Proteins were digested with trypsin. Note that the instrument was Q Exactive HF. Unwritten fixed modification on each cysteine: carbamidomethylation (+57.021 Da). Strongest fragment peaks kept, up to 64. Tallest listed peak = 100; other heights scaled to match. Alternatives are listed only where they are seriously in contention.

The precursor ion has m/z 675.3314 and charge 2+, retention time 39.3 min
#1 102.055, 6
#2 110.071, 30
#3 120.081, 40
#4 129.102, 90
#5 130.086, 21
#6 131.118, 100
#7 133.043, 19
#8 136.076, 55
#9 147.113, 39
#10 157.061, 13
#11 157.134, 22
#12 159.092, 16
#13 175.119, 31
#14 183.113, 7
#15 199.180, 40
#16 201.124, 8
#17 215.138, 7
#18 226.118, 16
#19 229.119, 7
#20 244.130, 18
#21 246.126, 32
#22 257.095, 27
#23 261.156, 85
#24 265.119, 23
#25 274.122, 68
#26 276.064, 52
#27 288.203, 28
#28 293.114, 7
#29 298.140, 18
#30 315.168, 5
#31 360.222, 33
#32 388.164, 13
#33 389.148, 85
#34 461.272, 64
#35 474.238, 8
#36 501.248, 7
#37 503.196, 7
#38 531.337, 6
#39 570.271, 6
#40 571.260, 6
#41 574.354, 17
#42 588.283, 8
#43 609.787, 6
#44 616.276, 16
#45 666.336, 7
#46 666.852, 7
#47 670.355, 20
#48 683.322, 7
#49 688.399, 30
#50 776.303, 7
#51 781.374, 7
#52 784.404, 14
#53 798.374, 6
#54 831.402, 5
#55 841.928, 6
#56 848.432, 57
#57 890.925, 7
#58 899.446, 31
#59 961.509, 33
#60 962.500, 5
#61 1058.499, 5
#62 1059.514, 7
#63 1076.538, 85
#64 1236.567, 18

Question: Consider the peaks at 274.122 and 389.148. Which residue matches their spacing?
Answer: The step is 115.026; aspartate (D) has residue mass 115.027 and matches it.

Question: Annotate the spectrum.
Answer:
147.113,y1
261.156,y2
360.222,y3
461.272,y4
574.354,y5
688.399,y6
848.432,y7
961.509,y8
1076.538,y9
1236.567,y10
274.122,b2
389.148,b3
776.303,b6
129.102,y1-H2O
130.086,y1-NH3
244.130,y2-NH3
831.402,y7-NH3
1059.514,y9-NH3
609.787,y10-H2O++
246.126,a2
183.113,int(TV-H2O)
201.124,int(TV)
215.138,int(IT)
229.119,int(DL)
276.064,int(CD)
315.168,int(TVN)
388.164,int(LCN)
501.248,int(LCNI)
133.043,imm. C(cam)

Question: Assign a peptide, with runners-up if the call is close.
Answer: LCDLCNITVNK
Confidence in the match: 99%
Close rivals: none found

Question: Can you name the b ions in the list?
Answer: b2, b3 and b6.

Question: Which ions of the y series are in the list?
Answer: y1, y2, y3, y4, y5, y6, y7, y8, y9 and y10.

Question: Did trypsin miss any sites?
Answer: Zero.

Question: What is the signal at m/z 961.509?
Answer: m/z 961.509 corresponds to y8, i.e. the last 8 residues (LCNITVNK), charge 1+.